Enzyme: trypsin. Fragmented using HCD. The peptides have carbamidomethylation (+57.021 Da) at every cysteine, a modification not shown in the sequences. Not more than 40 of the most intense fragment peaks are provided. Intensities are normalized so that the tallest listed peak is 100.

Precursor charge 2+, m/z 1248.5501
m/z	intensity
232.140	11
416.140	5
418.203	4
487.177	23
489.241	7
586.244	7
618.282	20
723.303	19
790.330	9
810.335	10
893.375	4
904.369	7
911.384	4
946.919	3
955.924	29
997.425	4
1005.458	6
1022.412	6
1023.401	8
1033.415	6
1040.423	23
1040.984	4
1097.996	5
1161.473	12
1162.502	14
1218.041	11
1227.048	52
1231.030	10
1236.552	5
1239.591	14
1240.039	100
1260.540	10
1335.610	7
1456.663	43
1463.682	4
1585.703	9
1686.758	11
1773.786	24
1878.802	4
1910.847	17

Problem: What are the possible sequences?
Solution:
  (carb)-EENAVHSTEPVVQENGDEAGEGR | 99%

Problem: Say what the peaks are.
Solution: 1240.039 [precursor-NH3++], 1456.663 [y14+], 955.924 [y18++], 1773.786 [y17+], 1040.423 [b9+], 487.177 [b4+], 618.282 [y6+], 723.303 [b6+], 1910.847 [y18+], 1161.473 [y11+], 1686.758 [y16+], 232.140 [y2+], 1260.540 [y12+], 810.335 [b7+], 1585.703 [y15+], 790.330 [y8+], 1023.401 [b9-NH3+], 904.369 [y9+], 489.241 [y5+], 1335.610 [b12+], 586.244 [b5+], 1022.412 [b9-H2O+], 1033.415 [y10+], 1005.458 [y19++], 1236.552 [b11+], 1097.996 [y21++], 416.140 [b3+], 418.203 [y4+], 1878.802 [b17+], 911.384 [b8+], 893.375 [b8-H2O+], 1463.682 [b13+], 1040.984 [y20++], 946.919 [y18-H2O++]

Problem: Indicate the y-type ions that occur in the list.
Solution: y2, y4, y5, y6, y8, y9, y10, y11, y12, y14, y15, y16, y17, y18, y19, y20 and y21.

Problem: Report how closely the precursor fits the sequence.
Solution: The expected m/z is 1248.5471, making the error +2.4 ppm.